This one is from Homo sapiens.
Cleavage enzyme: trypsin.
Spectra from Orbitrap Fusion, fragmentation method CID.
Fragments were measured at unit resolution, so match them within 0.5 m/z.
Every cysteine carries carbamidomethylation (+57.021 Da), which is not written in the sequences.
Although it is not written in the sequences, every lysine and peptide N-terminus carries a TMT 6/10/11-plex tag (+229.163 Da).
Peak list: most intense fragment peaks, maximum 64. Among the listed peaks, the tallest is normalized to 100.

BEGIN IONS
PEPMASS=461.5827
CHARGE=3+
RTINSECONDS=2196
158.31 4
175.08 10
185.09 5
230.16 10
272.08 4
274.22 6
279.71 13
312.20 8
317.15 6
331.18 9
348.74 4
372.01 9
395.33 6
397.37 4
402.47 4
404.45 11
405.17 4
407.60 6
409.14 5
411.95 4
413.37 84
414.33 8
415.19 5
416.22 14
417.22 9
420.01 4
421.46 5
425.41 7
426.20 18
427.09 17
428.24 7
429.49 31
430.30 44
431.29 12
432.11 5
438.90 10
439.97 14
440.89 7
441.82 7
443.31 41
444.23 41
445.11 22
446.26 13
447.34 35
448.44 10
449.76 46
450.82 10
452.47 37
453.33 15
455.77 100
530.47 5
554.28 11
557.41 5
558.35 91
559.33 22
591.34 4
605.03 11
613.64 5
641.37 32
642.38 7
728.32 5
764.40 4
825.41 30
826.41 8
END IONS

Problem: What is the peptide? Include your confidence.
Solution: {"SLQPSSQNHR": 0.99}

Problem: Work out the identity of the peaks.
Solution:
- 175.08: y1
- 279.71: b3^2
- 312.20: y2
- 317.15: b1
- 372.01: b5^2
- 404.45: y7-H2O^2
- 413.37: y7^2
- 426.20: y3
- 430.30: b2
- 431.29: b2 13C
- 455.77: prec-H2O^3
- 554.28: y4
- 558.35: b3
- 559.33: b3 13C
- 605.03: b9^2
- 641.37: y5
- 642.38: y5 13C
- 728.32: y6
- 825.41: y7
- 826.41: y7 13C

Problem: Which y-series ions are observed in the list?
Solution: y1, y2, y3, y4, y5, y6 and y7.

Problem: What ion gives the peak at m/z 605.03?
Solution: Assignment for m/z 605.03: b9^2, i.e. the first 9 residues (SLQPSSQNH), charge 2+.

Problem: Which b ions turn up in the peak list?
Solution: b1, b2, b3, b5 and b9.

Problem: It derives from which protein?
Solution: A-kinase anchor protein 11 (AKAP11, Q9UKA4), residues 1510 to 1519.